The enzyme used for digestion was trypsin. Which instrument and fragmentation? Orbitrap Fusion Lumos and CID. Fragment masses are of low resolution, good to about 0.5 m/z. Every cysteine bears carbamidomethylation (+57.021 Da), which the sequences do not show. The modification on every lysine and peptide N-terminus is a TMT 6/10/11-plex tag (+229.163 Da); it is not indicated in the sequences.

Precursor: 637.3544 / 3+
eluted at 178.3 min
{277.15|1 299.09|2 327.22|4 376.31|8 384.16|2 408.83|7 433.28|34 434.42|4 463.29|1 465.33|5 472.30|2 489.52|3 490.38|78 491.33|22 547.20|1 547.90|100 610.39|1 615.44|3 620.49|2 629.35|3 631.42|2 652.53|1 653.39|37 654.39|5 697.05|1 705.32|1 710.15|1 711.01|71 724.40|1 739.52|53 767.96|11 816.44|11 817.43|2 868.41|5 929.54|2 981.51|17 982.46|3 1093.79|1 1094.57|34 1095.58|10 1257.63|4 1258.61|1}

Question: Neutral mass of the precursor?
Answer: Subtract 1.00728 from the m/z and multiply the result by 3: 1909.041 Da.

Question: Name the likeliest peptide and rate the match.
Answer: FVNDYILYYGGK [0.99]

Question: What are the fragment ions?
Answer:
* 327.22 = y4++
* 376.31 = y1
* 408.83 = y5++
* 433.28 = y2
* 434.42 = y2 isotope
* 465.33 = y6++
* 490.38 = y3
* 547.90 = b7++
* 629.35 = b8++
* 653.39 = y4
* 654.39 = y4 isotope
* 711.01 = b9++
* 739.52 = b10++
* 816.44 = y5
* 817.43 = y5 isotope
* 868.41 = b5
* 929.54 = y6
* 981.51 = b6
* 982.46 = b6 isotope
* 1094.57 = b7
* 1095.58 = b7 isotope
* 1257.63 = b8
* 1258.61 = b8 isotope

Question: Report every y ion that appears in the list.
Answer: y1, y2, y3, y4, y5 and y6.

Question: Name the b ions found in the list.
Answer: b5, b6, b7, b8, b9 and b10.

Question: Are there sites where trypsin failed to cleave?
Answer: No missed cleavages.

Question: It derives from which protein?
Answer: Protein FRA10AC1 (FRA10AC1, Q70Z53), residues 80 to 91.